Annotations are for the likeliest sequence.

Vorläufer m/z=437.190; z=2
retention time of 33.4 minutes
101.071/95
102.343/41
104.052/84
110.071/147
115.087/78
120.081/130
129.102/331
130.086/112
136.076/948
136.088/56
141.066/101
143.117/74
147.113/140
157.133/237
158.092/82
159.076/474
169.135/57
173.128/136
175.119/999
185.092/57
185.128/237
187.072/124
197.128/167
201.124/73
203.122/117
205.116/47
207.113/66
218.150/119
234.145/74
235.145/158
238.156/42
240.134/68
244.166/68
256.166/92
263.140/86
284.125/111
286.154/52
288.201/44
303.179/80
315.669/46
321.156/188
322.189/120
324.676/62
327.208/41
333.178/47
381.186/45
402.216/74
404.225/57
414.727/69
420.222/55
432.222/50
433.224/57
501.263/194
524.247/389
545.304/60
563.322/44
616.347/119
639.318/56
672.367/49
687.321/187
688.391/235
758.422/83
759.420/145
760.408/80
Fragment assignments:
- y1, 175.119
- y4, 524.247
- y5, 687.321
- b2, 187.072
- y1-NH3, 158.092
- a2, 159.076
- Imm-F, 120.081
- Imm-Y, 136.076
Peptide candidates:
- DAYSFDR, probability 0.80
- anything else, probability 0.20
Precursor neutral mass: 872.365 Da

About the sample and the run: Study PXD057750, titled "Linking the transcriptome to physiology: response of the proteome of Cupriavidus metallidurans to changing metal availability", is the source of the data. The biological source of the sample is Cupriavidus metallidurans CH34. Sample details: medium: Tris-buffered mineral salt medium with sodium gluconate. The protease here was trypsin. MS instrument: Orbitrap Exploris 480 | fragmentation: HCD.